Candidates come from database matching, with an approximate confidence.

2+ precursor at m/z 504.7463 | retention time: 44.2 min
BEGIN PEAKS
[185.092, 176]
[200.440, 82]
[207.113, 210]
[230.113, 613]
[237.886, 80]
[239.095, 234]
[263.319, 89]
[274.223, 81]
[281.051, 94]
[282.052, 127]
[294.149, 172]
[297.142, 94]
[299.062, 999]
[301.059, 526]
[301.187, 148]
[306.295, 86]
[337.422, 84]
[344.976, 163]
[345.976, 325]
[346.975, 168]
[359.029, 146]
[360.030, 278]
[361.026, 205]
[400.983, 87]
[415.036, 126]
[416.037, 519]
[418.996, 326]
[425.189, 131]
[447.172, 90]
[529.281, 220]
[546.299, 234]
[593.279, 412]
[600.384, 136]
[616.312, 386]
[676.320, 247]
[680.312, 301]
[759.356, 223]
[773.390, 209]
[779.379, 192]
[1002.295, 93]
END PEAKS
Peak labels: {"230.113": "b3", "294.149": "y2", "297.142": "y5²⁺", "425.189": "y3", "447.172": "int PAMM(ox)", "529.281": "y5-CH4SO", "593.279": "y5", "616.312": "y6-CH4SO", "680.312": "y6", "779.379": "y7"}
Call: TGAVSPAMM(ox)K
Estimated confidence: 0.85
Not ruled out: TGAVSPAM(ox)MK, probability 0.10
The doubt is over which residue is modified.
Elemental formula: C41H73N11O14S2
Monoisotopic mass: 1007.4780 Da
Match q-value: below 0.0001
Source protein: Dihydroxy-acid dehydratase (ilvD, Q8KER4)
Location: 394-403
Precursor neutral mass: 1007.478 Da

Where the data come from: Sample species: Chlorobaculum tepidum TLS. Recorded for this sample: material: whole cell lysate; time: 40 hours post incubation. Peptides were generated by digestion with trypsin. The experiment used HCD for fragmentation.